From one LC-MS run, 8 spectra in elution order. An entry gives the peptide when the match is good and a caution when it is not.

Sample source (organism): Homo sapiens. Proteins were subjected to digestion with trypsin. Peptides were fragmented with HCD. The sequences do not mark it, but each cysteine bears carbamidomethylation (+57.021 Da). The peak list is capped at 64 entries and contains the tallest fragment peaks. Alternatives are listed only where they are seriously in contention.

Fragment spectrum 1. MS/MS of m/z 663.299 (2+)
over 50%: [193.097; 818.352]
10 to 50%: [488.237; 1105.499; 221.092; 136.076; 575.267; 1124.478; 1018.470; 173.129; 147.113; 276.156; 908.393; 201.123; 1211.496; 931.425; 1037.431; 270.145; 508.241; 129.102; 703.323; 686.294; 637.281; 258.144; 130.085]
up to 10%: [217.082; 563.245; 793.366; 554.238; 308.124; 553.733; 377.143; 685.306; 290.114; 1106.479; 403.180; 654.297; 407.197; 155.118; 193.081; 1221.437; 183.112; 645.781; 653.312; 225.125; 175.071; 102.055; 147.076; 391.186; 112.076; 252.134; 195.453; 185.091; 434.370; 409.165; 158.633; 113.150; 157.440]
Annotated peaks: immonium E at 102.06 | y1-H2O at 129.10 | y1-NH3 at 130.09 | immonium Y at 136.08 | int. SS-CO at 147.08 | y1 at 147.11 | int. SL-CO at 173.13 | int. SS at 175.07 | int. SL-H2O at 183.11 | int. SP at 185.09 | a2 at 193.10 | int. SL at 201.12 | b2 at 221.09 | y2-H2O at 258.14 | y2 at 276.16 | b3-H2O at 290.11 | b3 at 308.12 | b4-H2O at 377.14 | y3 at 391.19 | int. SSLD at 403.18 | y4 at 488.24 | b5 at 508.24 | y5 at 575.27 | precursor-H2O^2+ at 654.30 | y6-H2O at 685.31 | y6-NH3 at 686.29 | y6 at 703.32 | y7 at 818.35 | y8 at 931.43 | y9 at 1018.47 | y10 at 1105.50
Matches:
1. GYSSLDQSPDEK | very high
Modified residues: none | Residues the ladder does not order: G1-Y2

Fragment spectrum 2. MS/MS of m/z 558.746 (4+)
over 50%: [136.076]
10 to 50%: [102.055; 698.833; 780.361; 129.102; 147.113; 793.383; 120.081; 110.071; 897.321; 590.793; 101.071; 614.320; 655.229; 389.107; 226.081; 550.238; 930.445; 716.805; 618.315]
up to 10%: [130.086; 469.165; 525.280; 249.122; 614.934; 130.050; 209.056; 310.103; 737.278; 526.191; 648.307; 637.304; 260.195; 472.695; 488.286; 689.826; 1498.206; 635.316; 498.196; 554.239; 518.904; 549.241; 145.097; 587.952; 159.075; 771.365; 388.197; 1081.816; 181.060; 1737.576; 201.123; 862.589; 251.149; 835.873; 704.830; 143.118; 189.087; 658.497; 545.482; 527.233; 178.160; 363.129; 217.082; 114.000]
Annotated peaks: a1 at 101.07 | immonium E at 102.06 | immonium H at 110.07 | y1-H2O at 129.10 | y1-NH3 at 130.09 | immonium Y at 136.08 | y1 at 147.11 | int. SA at 159.08 | int. TD-CO at 189.09 | int. TD at 217.08 | b2-NH3 at 226.08 | int. HL at 251.15 | y2 at 260.20 | b4-H2O at 469.17 | b5-H2O at 526.19 | precursor-H2O^4+ at 554.24 | y10^2+ at 590.79 | y5 at 635.32 | y11^2+ at 648.31 | b6-H2O at 655.23 | y12-H2O^2+ at 689.83 | y12^2+ at 698.83 | y13-H2O^2+ at 771.37 | y13^2+ at 780.36 | y7 at 793.38 | y14-H2O^2+ at 835.87 | y8 at 930.45
Matches:
1. QNEN(+0.98)GEYTDHLHSASCQIK | moderate
2. Q(+0.98)NENGEYTDHLHSASCQIK | very low
3. QN(+0.98)ENGEYTDHLHSASCQIK | very low
The doubt is over which residue is modified.

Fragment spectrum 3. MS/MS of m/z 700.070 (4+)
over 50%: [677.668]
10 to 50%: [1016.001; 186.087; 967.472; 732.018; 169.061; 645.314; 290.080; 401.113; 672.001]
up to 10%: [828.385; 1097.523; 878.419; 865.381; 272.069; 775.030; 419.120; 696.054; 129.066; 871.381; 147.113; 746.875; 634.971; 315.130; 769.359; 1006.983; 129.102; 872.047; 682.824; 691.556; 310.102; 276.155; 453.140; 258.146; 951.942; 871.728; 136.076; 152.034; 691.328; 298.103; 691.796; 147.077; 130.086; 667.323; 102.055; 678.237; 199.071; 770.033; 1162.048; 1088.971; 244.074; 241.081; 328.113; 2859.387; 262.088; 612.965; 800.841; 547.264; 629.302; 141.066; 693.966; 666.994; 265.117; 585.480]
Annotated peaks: immonium E at 102.06 | y1-H2O at 129.10 | y1-NH3 at 130.09 | immonium Y at 136.08 | y1 at 147.11 | b2-NH3 at 169.06 | b2 at 186.09 | y2-H2O at 258.15 | int. EC-H2O at 272.07 | y2 at 276.16 | int. EC at 290.08 | b3-NH3 at 298.10 | b3 at 315.13 | int. ECE-H2O at 401.11 | int. ECE at 419.12 | int. CEY at 453.14 | y16^3+ at 612.97 | y17^3+ at 645.31 | y18^3+ at 677.67 | y19^3+ at 732.02 | y13^2+ at 746.88 | b20^3+ at 769.36 | y20^3+ at 775.03 | y21^3+ at 828.39 | y22^3+ at 871.38 | y17^2+ at 967.47 | y18-H2O^2+ at 1006.98 | y18^2+ at 1016.00 | y19^2+ at 1097.52 | y20^2+ at 1162.05
Matches:
1. GQECEYPPTQDGRTAAWRTTSEEK | high
Modified residues: only the fixed ones | Residues the ladder does not order: G1-Q2, T9-D11, G12-T20, S21-E22

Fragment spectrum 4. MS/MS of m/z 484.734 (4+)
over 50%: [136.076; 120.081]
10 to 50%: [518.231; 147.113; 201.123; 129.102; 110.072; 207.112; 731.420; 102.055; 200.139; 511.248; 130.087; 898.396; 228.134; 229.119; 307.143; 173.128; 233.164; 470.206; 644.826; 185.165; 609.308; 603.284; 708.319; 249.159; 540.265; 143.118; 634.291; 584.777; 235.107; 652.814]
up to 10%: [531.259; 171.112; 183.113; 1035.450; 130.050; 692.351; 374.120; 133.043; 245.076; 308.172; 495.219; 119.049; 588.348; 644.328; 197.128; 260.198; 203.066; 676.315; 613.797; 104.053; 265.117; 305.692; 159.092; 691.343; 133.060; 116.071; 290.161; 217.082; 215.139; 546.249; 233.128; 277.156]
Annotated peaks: immonium E at 102.06 | immonium H at 110.07 | y1-H2O at 129.10 | y1-NH3 at 130.09 | immonium C(cam) at 133.04 | immonium Y at 136.08 | int. VA-CO at 143.12 | y1 at 147.11 | int. VA at 171.11 | int. TV-CO at 173.13 | int. TV-H2O at 183.11 | a2 at 200.14 | int. TV at 201.12 | int. DS at 203.07 | b2 at 228.13 | int. LD at 229.12 | int. IY-CO at 249.16 | int. IY at 277.16 | y2 at 307.14 | int. AVH at 308.17 | y3 at 470.21 | b10-NH3^2+ at 511.25 | y8^2+ at 518.23 | y10^2+ at 603.28 | y11^2+ at 652.81 | y7 at 898.40 | y8 at 1035.45
Matches:
1. NLDSTTVAVHGEEIYCK | very high
Modified residues: only the fixed ones | Residues the ladder does not order: N1-L2, D3-T6, A8-V9, G11-I14

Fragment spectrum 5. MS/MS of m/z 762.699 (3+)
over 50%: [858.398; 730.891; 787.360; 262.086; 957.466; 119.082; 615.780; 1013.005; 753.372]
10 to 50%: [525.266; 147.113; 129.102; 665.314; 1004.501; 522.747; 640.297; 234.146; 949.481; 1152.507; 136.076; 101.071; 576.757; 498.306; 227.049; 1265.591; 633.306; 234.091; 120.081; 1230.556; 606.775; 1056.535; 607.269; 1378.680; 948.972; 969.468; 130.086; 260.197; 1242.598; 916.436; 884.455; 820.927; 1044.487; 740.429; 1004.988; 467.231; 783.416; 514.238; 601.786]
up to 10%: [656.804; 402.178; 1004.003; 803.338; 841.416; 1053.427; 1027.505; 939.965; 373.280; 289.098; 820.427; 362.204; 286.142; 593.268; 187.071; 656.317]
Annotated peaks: immonium Q at 101.07 | immonium F at 120.08 | y1-H2O at 129.10 | y1-NH3 at 130.09 | immonium Y at 136.08 | y1 at 147.11 | int. GE at 187.07 | a2 at 234.09 | y2 at 234.15 | b2 at 262.09 | int. GEV at 286.14 | int. CQ at 289.10 | y3 at 362.20 | b6^2+ at 402.18 | b8-NH3^2+ at 514.24 | b8^2+ at 522.75 | y4 at 525.27 | b10-H2O^2+ at 606.78 | b10-NH3^2+ at 607.27 | b10^2+ at 615.78 | y5 at 640.30 | b11-NH3^2+ at 656.80 | b11^2+ at 665.31 | y6 at 787.36 | b6 at 803.34 | y14^2+ at 820.43 | y7 at 858.40 | y15^2+ at 884.46 | b7 at 916.44 | y16-H2O^2+ at 939.97 | y16^2+ at 948.97 | y16^2+ isotope at 949.48 | y8 at 957.47 | y17-H2O^2+ at 1004.00 | y17-NH3^2+ at 1004.50 | y17^2+ at 1013.01 | b8 at 1044.49 | y9 at 1056.54 | b10 at 1230.56 | y11 at 1242.60
Matches:
1. TCQEQRLQGEVVAFDYQSK | very high
Modified residues: only the fixed ones | Residues the ladder does not order: T1-C2, G9-E10

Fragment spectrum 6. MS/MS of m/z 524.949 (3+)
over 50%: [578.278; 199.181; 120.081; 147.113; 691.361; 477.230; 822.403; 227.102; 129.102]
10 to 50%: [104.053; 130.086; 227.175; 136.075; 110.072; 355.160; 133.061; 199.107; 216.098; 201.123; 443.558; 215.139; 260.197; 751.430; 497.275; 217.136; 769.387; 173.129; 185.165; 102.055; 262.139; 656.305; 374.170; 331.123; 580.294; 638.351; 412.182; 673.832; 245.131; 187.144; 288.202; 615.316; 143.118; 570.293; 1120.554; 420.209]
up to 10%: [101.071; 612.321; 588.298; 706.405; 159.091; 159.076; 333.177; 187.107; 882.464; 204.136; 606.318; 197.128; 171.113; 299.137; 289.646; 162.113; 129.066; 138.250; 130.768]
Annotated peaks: immonium Q at 101.07 | immonium E at 102.06 | immonium M at 104.05 | y1-H2O at 129.10 | y1-NH3 at 130.09 | int. GL-CO at 143.12 | y1 at 147.11 | int. TG at 159.08 | int. GL at 171.11 | int. LT-CO at 187.14 | int. LT-H2O at 197.13 | int. PE-CO at 199.11 | a2 at 199.18 | int. LT at 215.14 | int. GSA at 216.10 | int. LM-CO at 217.14 | int. PE at 227.10 | b2 at 227.18 | int. LM at 245.13 | y2 at 262.14 | y6^2+ at 289.65 | int. GSAD at 331.12 | y3 at 333.18 | int. PEQ at 355.16 | int. PEQG at 412.18 | y4 at 420.21 | y5 at 477.23 | y6 at 578.28 | b6 at 638.35 | int. PEQGLM at 656.31 | y13^2+ at 673.83 | y7 at 691.36 | b7 at 751.43 | y8 at 822.40 | b8 at 882.46 | y11 at 1120.55
Matches:
1. ILPEQGLMLTGSADK | very high
Modified residues: none | Residues the ladder does not order: P3-E4, Q5-G6

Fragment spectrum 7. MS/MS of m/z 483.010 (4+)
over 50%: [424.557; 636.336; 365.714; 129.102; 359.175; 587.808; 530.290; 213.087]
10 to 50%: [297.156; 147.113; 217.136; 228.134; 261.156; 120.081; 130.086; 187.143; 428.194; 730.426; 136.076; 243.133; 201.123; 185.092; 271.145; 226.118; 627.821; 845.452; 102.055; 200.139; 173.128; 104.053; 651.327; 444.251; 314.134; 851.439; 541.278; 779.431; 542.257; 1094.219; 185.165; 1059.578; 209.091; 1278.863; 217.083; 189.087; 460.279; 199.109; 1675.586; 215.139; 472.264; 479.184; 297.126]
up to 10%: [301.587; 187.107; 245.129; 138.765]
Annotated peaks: immonium E at 102.06 | immonium M at 104.05 | y1-H2O at 129.10 | y1-NH3 at 130.09 | y1 at 147.11 | int. LS-CO at 173.13 | int. PD-CO at 185.09 | int. SV at 187.11 | int. TI-CO at 187.14 | int. DT-CO at 189.09 | int. IN-CO at 200.14 | int. LS at 201.12 | int. PD at 213.09 | int. TI at 215.14 | int. DT at 217.08 | a2 at 217.14 | int. IN at 228.13 | b2 at 245.13 | y2 at 261.16 | int. PDT at 314.13 | b3 at 359.18 | y6^2+ at 365.71 | y11^3+ at 424.56 | b4 at 472.26 | y9^2+ at 530.29 | b5-H2O at 541.28 | b5-NH3 at 542.26 | y10^2+ at 587.81 | y11-NH3^2+ at 627.82 | y11^2+ at 636.34 | y6 at 730.43 | y7 at 845.45 | y9 at 1059.58
Matches:
1. MINLSVPDTIDERAINK | very high
Modified residues: none | Residues the ladder does not order: M1-I2, S5-V6, T9-I10, E12-I15

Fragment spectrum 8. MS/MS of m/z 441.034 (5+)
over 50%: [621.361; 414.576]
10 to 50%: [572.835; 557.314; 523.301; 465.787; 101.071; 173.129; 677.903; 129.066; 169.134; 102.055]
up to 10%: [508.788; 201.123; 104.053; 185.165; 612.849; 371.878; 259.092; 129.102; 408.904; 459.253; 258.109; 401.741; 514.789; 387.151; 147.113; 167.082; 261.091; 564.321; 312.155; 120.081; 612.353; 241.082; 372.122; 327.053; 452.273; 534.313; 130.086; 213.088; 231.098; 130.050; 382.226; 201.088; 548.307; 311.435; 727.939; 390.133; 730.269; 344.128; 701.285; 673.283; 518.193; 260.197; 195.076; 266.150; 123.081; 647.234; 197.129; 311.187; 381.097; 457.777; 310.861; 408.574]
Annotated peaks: a2 at 101.07 | immonium E at 102.06 | immonium M at 104.05 | b2 at 129.07 | y1-H2O at 129.10 | y1-NH3 at 130.09 | y1 at 147.11 | int. PV-CO at 169.13 | int. TV-CO at 173.13 | int. PV at 197.13 | int. AE at 201.09 | int. TV at 201.12 | int. ET-H2O at 213.09 | int. ET at 231.10 | int. EE-H2O at 241.08 | b3 at 258.11 | int. EE at 259.09 | y2 at 260.20 | int. EM at 261.09 | y8^3+ at 310.86 | int. PVD at 312.16 | int. EEM-H2O at 372.12 | y10^3+ at 382.23 | b4 at 387.15 | int. EEM at 390.13 | y11^3+ at 414.58 | y12^3+ at 452.27 | y8^2+ at 465.79 | y9-NH3^2+ at 514.79 | b5 at 518.19 | y9^2+ at 523.30 | y10-NH3^2+ at 564.32 | y10^2+ at 572.84 | y11-H2O^2+ at 612.35 | y11-NH3^2+ at 612.85 | y11^2+ at 621.36 | b6 at 647.23 | y12^2+ at 677.90 | b7-H2O at 730.27
Matches:
1. GAEEMETVIPVDVMRRAGIK | very high
Modified residues: none | Residues the ladder does not order: G1-A2, T7-V8, V13-G18